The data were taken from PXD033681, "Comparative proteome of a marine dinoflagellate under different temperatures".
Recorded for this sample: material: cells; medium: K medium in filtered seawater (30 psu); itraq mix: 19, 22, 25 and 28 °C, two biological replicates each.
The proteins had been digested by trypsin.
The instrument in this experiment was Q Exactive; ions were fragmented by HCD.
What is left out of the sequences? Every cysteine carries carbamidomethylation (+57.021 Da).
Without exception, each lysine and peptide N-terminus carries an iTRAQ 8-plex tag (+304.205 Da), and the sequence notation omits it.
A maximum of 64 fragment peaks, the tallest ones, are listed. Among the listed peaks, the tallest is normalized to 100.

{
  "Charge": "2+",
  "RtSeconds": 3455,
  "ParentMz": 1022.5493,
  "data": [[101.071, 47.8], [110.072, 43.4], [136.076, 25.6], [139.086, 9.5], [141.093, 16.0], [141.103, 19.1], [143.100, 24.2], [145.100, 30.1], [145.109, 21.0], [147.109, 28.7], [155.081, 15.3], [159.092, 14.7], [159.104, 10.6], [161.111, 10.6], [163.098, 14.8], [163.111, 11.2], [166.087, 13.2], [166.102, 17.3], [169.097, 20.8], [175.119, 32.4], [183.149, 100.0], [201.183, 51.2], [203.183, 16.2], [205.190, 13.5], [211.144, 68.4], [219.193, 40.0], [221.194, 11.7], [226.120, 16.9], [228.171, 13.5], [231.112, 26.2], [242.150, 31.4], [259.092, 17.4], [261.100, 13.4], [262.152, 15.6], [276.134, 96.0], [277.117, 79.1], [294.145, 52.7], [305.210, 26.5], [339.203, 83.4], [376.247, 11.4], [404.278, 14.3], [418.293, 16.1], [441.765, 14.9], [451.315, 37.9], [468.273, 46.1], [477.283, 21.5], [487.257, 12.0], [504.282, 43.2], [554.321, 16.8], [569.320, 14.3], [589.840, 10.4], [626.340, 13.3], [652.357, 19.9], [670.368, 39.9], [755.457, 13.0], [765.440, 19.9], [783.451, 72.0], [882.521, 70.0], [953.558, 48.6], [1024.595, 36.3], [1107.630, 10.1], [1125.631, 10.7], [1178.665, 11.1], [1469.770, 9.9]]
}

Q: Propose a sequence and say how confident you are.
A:
* YTTIVAATASDAAPLQF: 99%

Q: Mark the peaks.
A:
ion	m/z
immonium Q	101.071
immonium Y	136.076
y_1	166.087
internal VAA	242.150
y_2-H2O	276.134
y_2-NH3	277.117
y_2	294.145
cleaved tag	305.210
internal PLQ	339.203
b_1	468.273
y_4-NH3	487.257
y_4	504.282
b_2	569.320
b_3-H2O	652.357
b_3	670.368
a_4	755.457
b_4-H2O	765.440
b_4	783.451
b_5	882.521
b_6	953.558
b_7	1024.595
b_8-H2O	1107.630
b_8	1125.631
b_9-H2O	1178.665
b_12	1469.770

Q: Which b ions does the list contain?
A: b1, b2, b3, b4, b5, b6, b7, b8 and b12.